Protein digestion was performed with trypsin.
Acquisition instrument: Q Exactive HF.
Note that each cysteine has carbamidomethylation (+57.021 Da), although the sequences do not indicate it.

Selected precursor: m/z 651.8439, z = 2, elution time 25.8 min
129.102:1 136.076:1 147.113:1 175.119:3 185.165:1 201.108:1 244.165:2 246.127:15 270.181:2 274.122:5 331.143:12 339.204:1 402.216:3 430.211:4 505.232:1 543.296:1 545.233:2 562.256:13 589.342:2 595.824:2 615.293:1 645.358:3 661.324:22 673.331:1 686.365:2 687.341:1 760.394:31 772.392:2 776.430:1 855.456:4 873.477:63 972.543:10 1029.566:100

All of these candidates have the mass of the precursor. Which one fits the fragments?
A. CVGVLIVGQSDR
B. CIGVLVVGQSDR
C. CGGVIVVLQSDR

B, CIGVLVVGQSDR. Counting the matched b and y ions gives 4 for A, 12 for B and 2 for C.

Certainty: high
Assignments: 175.119 is y1, 505.232 is y4, 562.256 is y5, 661.324 is y6, 760.394 is y7, 873.477 is y8, 972.543 is y9, 1029.566 is y10, 274.122 is b2, 331.143 is b3, 430.211 is b4, 543.296 is b5, 545.233 is y5-NH3, 246.127 is a2, 402.216 is a4, 270.181 is int IGV